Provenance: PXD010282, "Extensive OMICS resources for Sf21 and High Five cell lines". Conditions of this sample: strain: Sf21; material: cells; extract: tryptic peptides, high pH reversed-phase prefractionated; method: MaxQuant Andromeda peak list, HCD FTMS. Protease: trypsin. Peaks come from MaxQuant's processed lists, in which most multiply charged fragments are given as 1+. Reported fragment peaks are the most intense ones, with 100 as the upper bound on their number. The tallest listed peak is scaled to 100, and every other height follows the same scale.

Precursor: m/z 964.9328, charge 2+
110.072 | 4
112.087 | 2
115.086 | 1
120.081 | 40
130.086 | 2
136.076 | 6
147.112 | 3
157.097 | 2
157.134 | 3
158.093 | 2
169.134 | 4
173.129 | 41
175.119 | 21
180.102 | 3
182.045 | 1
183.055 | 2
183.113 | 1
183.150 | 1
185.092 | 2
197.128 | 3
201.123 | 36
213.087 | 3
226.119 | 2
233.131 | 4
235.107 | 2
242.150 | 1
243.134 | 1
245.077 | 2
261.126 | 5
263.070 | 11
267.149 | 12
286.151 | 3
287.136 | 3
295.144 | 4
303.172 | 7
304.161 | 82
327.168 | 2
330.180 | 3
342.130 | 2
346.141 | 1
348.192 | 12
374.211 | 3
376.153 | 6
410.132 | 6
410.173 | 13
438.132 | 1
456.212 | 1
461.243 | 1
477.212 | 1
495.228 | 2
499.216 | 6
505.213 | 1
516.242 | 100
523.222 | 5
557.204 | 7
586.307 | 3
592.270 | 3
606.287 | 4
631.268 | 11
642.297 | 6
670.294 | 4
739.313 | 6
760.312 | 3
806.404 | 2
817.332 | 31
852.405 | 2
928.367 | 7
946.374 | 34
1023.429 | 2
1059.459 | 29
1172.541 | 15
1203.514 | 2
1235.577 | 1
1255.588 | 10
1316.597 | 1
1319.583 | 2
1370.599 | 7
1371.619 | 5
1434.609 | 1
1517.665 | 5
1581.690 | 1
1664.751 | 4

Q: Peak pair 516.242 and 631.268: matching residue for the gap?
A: It works out to 115.026, which fits aspartate (D) (residue mass 115.027).

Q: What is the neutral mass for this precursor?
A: The expression (m/z − 1.00728) × 2 evaluates to 1927.851 Da.

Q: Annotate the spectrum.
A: 516.242 y4 | 304.161 y2 | 173.129 a2 | 120.081 imm. F | 201.123 b2 | 946.374 y8 | 817.332 y7 | 1059.459 y9 | 175.119 y1 | 1172.541 y10 | 410.173 internal-FFD | 267.149 internal-FF-CO | 348.192 b3 | 263.070 internal-DM[Oxidation] | 631.268 y5 | 1255.588 y11-CH4SO | 1370.599 y12-CH4SO | 928.367 y8-H2O | 557.204 internal-FFDM[Oxidation] | 376.153 internal-DM[Oxidation]L | 739.313 b6-H2O | 499.216 y4-NH3 | 523.222 internal-FDM[Oxidation]L | 261.126 internal-M[Oxidation]L | 233.131 internal-M[Oxidation]L-CO | 295.144 internal-FF | 1664.751 y14-CH4SO | 760.312 y6 | 330.180 b3-H2O | 374.211 internal-M[Oxidation]LI | 213.087 internal-DP | 286.151 y2-H2O | 287.136 y2-NH3 | 342.130 internal-EDP | 185.092 internal-DP-CO | 112.087 imm. R-NH3 | 158.093 y1-NH3 | 806.404 b7-CH4SO | 1319.583 y11 | 245.077 internal-ED | 852.405 b7-H2O | 183.113 b2-H2O | 1434.609 y12 | 243.134 internal-IE

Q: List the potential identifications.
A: TVFFDM[Oxidation]LIEGEDPDER
Match confidence: 0.99

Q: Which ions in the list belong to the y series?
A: y1, y2, y4, y5, y6, y7, y8, y9, y10, y11 and y12.

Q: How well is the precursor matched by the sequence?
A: Using the theoretical m/z of 964.9328, one obtains an error of 0.0 ppm.